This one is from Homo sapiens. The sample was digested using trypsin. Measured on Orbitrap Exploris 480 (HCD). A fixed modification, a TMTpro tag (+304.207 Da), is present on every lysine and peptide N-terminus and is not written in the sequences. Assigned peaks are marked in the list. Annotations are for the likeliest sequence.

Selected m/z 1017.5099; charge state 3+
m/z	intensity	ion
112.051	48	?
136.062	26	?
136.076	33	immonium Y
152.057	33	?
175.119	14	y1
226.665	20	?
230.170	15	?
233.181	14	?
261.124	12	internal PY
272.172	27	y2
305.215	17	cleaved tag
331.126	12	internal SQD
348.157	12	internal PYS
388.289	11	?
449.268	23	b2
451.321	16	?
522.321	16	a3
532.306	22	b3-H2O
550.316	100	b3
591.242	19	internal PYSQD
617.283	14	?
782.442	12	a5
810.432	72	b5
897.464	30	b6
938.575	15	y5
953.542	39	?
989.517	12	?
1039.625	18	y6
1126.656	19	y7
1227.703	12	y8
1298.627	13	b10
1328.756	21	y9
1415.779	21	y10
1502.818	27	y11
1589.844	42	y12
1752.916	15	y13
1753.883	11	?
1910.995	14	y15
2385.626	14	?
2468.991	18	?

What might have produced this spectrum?
* GSTPYSQDSAYSSSTTSTSFKPR [0.99]

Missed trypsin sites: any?
There are none.

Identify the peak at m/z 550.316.
The peak at m/z 550.316 is the ion b3, which here means the first 3 residues (GST), charge 1+.

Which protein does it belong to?
Histone-lysine N-methyltransferase SETD1A (SETD1A, O15047), residues 277 to 299.